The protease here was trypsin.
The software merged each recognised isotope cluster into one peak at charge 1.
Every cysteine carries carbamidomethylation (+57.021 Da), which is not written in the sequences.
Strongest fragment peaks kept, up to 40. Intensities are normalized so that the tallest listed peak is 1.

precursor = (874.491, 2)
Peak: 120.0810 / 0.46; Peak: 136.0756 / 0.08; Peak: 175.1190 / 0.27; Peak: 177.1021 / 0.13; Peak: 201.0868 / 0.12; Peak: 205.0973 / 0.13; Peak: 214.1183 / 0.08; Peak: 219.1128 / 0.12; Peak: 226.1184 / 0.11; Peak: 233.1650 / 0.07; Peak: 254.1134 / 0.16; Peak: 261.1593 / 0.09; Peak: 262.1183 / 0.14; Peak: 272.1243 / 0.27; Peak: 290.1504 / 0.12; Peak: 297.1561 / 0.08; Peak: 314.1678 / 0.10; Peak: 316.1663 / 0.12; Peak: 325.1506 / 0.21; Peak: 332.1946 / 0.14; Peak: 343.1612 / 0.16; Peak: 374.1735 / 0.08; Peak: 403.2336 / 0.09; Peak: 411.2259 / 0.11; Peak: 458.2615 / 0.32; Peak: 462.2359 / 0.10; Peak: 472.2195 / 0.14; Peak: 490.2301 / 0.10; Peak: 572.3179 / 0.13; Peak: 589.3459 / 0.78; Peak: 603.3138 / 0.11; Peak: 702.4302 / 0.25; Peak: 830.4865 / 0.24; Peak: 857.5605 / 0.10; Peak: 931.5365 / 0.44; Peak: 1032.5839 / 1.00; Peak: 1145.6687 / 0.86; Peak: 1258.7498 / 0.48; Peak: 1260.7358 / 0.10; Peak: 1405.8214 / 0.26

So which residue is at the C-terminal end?
R, arginine.

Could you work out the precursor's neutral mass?
Applying (m/z − 1.00728) × 2 yields 1746.967 Da.

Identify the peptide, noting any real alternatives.
1) EAAAFLLTTQIPAFVR, probability 99%

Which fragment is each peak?
1032.58 → y9
1145.67 → y10
589.35 → y5
1258.75 → y11
120.08 → imm F
931.54 → y8
272.12 → b3
175.12 → y1
1405.82 → y12
702.43 → y6
830.49 → y7
325.15 → b4-H2O
254.11 → b3-H2O
343.16 → b4
332.19 → int(AFL)
472.22 → b5-H2O
572.32 → y5-NH3
290.15 → int(AAF)
219.11 → int(AF)
316.17 → int(PAF)
201.09 → b2
603.31 → b6
490.23 → b5
462.24 → a5
403.23 → int(AAFL)
261.16 → int(FL)
214.12 → int(AAA)
233.17 → int(FL-CO)

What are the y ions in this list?
y1, y5, y6, y7, y8, y9, y10, y11 and y12.

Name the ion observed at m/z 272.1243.
The identity of the m/z 272.1243 peak is b3: the first 3 residues (EAA), charge 1+.